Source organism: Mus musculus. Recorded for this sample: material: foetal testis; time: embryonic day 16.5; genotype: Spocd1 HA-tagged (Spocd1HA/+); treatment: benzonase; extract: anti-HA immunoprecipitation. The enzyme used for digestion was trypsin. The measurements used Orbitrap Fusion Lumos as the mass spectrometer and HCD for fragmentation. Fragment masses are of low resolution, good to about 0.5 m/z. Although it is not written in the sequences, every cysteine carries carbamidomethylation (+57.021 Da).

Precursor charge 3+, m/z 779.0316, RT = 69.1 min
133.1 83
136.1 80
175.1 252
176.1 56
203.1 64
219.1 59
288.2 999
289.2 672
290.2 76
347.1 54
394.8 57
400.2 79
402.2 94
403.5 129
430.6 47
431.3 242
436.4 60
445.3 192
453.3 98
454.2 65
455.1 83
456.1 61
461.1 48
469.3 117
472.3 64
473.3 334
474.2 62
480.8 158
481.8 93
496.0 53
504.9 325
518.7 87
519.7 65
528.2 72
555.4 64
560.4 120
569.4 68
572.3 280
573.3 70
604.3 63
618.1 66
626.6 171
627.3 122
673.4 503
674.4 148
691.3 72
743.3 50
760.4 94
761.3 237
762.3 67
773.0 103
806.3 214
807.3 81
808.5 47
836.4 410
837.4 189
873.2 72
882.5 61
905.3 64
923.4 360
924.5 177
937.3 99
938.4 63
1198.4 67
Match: RNEKYDMVTDCSYTVAQVR
How sure: 0.99
Modifications: only the fixed ones | Error: -0.1 ppm | Intensity explained: 49% | Bonds covered: 15 of 18 | Protein: Olfactomedin-like protein 3 (Olfml3, Q8BK62) | Taxon: Mus musculus | Order not fixed by the main ion series: R1-E3, Q17-V18
Fragment annotation:
- 175.1: y1+
- 402.2: y3+
- 473.3: y4+
- 572.3: y5+
- 673.4: y6+
- 836.4: y7+
- 923.4: y8+
- 1198.4: y10+
- 400.2: b3+
- 528.2: b4+
- 691.3: b5+
- 806.3: b6+
- 403.5: b6++
- 937.3: b7+
- 469.3: b7++
- 518.7: b8++
- 569.4: b9++
- 626.6: b10++
- 882.5: b14++
- 455.1: y4-H2O+
- 560.4: b9-H2O++
- 773.0: p-H2O+++
- 474.2: y4+ M+1
- 573.3: y5+ M+1
- 674.4: y6+ M+1
- 807.3: b6+ M+1
- 837.4: y7+ M+1
- 924.5: y8+ M+1
- 938.4: b7+ M+1